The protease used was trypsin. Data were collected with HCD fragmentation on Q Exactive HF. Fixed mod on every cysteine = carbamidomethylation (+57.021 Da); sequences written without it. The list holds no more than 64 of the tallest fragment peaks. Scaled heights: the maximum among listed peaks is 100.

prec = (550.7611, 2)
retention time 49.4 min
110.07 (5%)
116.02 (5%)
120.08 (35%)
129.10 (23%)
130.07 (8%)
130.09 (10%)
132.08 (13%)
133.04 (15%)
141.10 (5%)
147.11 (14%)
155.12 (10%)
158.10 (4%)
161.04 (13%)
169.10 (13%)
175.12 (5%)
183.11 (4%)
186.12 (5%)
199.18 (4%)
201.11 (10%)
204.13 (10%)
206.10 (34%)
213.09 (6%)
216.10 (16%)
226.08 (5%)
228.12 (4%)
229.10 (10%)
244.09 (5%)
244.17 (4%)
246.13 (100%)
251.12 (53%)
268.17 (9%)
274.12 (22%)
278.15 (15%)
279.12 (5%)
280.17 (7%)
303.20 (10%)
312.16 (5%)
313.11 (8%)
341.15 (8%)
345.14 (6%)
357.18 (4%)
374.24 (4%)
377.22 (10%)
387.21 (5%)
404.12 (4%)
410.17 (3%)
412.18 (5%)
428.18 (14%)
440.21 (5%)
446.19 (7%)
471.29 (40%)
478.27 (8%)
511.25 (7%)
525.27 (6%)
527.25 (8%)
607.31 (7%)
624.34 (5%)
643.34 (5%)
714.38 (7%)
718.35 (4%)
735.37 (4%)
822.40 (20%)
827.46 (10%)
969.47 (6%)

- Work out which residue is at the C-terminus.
  Lysine, K.

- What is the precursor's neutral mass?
  The m/z less the proton mass (1.00728), all multiplied by 2, is 1099.508 Da.

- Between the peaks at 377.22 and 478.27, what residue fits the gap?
  Peak-to-peak difference 101.05; matches threonine (T), residue mass 101.05.

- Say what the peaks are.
    120.08 immonium F
  129.10 y1-H2O
  130.09 y1-NH3
  147.11 y1
  251.12 a2
  278.15 y2
  279.12 b2
  345.14 SQE internal
  377.22 y3
  446.19 SQET internal
  478.27 y4
  607.31 y5
  718.35 y6-NH3
  735.37 y6
  822.40 y7
  969.47 y8

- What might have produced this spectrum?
  MFSQETVMK
Est. probability: 99%
Probably mixed in: CILAGDPAVGK (2+), giving y2 204.13, b2 274.12, y3 303.20, y4 374.24, b3 387.21, y5 471.29, y7 643.34, y8 714.38, y9 827.46